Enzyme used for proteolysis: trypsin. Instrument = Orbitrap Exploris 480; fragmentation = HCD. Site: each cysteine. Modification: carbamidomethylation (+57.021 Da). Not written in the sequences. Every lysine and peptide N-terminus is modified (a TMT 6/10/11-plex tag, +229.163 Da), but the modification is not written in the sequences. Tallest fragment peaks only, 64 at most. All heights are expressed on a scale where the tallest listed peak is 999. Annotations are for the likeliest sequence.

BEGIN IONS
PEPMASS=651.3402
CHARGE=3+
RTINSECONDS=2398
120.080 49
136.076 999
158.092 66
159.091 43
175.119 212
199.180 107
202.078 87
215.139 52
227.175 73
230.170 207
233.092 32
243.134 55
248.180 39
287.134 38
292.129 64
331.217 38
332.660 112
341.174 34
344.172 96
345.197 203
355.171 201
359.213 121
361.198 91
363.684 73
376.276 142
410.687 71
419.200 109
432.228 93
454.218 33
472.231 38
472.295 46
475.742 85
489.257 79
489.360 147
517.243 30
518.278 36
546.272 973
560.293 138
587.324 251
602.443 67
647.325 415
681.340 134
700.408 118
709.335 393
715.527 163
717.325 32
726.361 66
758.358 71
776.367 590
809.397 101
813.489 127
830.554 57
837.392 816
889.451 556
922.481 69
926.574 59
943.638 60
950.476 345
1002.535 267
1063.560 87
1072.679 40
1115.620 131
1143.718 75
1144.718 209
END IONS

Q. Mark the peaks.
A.
* 175.119 = y1 +R
* 361.198 = y2 +W
* 489.257 = y3 +Q
* 560.293 = y4 +A
* 647.325 = y5 +S
* 776.367 = y6 +E
* 889.451 = y7 +L
* 1002.535 = y8 +L
* 1115.620 = y9 +L
* 345.197 = b1 +N[Deamidated]
* 432.228 = b2 +S
* 546.272 = b3 +N
* 709.335 = b4 +Y
* 837.392 = b5 +Q
* 950.476 = b6 +L
* 1063.560 = b7 +L
* 158.092 = y1-NH3
* 344.172 = y2-NH3
* 472.231 = y3-NH3
* 758.358 = y6-H2O
* 518.278 = a3
* 681.340 = a4
* 809.397 = a5
* 922.481 = a6
* 199.180 = int. LL-CO
* 215.139 = int. LE-CO
* 227.175 = int. LL
* 243.134 = int. LE
* 287.134 = int. SAQ
* 292.129 = int. YQ
* 136.076 = Y immonium
* 159.091 = W immonium
* 230.170 = intact tag

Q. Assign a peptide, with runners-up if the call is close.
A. N[Deamidated]SNYQLLLESAQWR
Estimated confidence: 99%

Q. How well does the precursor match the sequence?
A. We calculate m/z 651.3407, so the error is -0.7 ppm.

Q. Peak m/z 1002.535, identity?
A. The peak at m/z 1002.535 is y8: the last 8 residues (LLESAQWR), charge 1+.

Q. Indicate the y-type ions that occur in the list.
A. y1, y2, y3, y4, y5, y6, y7, y8 and y9.

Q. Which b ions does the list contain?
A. b1, b2, b3, b4, b5, b6 and b7.